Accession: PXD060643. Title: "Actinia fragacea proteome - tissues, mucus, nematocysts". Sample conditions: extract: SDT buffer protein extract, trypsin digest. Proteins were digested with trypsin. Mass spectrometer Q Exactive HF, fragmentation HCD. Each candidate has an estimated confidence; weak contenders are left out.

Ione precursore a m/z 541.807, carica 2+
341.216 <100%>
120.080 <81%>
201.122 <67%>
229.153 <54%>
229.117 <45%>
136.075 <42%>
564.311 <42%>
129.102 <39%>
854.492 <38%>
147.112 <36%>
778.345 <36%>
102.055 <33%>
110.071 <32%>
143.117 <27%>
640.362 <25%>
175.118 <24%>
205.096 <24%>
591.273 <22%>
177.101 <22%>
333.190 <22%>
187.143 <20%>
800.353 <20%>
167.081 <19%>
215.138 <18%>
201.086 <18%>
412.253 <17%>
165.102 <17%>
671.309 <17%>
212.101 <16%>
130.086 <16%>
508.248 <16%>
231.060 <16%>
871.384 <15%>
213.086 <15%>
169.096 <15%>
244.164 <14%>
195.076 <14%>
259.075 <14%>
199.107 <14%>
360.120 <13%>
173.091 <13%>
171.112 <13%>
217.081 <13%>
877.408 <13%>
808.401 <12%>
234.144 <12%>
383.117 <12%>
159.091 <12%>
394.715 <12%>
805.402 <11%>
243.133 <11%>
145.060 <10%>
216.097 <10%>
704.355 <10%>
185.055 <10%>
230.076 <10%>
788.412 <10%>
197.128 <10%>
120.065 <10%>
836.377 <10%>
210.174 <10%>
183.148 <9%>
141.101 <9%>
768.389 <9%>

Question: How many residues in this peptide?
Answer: Peptide length = 10 residues.

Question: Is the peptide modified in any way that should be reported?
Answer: The answer is no.

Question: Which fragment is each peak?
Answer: immonium E 102.055, y1-H2O 129.102, y1-NH3 130.086, y1 147.112, a2 201.122, b2 229.117, y2 244.164, y3 341.216, y4 412.253, y6 640.362, y8 854.492

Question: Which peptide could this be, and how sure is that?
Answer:
  VETIEVAPPK 99%

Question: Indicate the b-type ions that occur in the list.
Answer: b2.

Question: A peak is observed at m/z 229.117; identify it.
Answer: For m/z 229.117, the assignment is b2: the first 2 residues (VE), charge 1+.